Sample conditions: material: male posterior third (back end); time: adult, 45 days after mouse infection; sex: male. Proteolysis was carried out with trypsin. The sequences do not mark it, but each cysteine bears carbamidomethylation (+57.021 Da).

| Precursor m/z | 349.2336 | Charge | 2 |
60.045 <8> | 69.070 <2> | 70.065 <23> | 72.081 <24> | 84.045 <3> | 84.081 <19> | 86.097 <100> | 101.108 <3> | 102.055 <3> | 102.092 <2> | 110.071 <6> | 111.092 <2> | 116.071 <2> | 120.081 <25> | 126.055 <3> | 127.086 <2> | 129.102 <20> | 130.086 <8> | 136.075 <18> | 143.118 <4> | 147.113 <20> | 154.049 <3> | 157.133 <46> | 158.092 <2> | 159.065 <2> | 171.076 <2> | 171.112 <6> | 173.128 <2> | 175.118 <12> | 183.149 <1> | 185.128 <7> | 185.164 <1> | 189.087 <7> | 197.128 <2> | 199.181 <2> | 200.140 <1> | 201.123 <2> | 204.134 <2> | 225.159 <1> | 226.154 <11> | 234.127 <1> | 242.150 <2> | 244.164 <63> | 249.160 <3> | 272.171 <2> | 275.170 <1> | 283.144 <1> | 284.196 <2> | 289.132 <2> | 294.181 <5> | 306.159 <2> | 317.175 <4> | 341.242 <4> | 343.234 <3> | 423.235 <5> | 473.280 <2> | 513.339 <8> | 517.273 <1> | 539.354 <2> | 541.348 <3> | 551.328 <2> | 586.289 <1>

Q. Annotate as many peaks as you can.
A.
* 86.097 = immonium L/I
* 244.164 = y2+
* 157.133 = a2+
* 72.081 = immonium V
* 70.065 = immonium P
* 147.113 = y1+
* 129.102 = y1-H2O+
* 84.081 = immonium K-NH3
* 226.154 = y2-H2O+
* 130.086 = y1-NH3+
* 513.339 = y5+
* 185.128 = b2+
* 171.112 = LG internal
* 143.118 = LG-CO internal
* 101.108 = immonium K
* 343.234 = y3+
* 197.128 = VP internal
* 242.150 = b3+
* 284.196 = LGL internal

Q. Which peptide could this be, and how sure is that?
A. ALGLVPK - 95%

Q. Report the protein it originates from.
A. Putative tegumental protein; Tegumental antigen (A0A3Q0KHY3), residues 83 to 89 (shared; other genes: 1).

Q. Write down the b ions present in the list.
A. b2 and b3.